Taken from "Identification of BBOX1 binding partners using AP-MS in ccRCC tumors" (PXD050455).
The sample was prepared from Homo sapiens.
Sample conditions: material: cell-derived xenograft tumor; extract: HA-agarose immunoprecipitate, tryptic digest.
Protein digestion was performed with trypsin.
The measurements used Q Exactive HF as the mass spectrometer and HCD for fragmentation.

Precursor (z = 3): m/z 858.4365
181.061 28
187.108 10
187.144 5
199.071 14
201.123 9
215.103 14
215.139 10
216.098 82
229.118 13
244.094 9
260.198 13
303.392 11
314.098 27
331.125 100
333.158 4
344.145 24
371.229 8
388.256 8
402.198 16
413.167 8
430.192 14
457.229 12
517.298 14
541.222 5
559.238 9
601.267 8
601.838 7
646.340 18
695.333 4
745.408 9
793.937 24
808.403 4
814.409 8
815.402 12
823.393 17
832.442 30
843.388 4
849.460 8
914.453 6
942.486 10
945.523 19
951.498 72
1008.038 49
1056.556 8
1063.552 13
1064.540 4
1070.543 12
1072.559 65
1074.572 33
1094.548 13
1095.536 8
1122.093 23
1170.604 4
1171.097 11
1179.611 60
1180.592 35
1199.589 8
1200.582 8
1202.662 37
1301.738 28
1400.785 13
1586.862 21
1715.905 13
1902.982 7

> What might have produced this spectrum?
SQDVELWEGEVVKELSVEEQIK - 99%

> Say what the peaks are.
{"internal SV": 187.108, "b2-NH3": 199.071, "internal LS": 201.123, "internal DV": 215.103, "b2": 216.098, "internal VE": 229.118, "internal QD": 244.094, "y2": 260.198, "b3-NH3": 314.098, "b3": 331.125, "internal DVE": 344.145, "y3-NH3": 371.229, "y3": 388.256, "a4": 402.198, "b4-NH3": 413.167, "b4": 430.192, "internal DVEL": 457.229, "y4": 517.298, "b5-H2O": 541.222, "b5": 559.238, "y10^2": 601.838, "y5": 646.340, "y6": 745.408, "y14^2": 793.937, "y7": 832.442, "y15-H2O^2": 849.460, "y16-H2O^2": 942.486, "y8": 945.523, "y16^2": 951.498, "y17^2": 1008.038, "y9-H2O": 1056.556, "y18-H2O^2": 1063.552, "y18^2": 1072.559, "y9": 1074.572, "y19^2": 1122.093, "y20-H2O^2": 1170.604, "y20-NH3^2": 1171.097, "y20^2": 1179.611, "y10": 1202.662, "y11": 1301.738, "y14": 1586.862, "y15": 1715.905}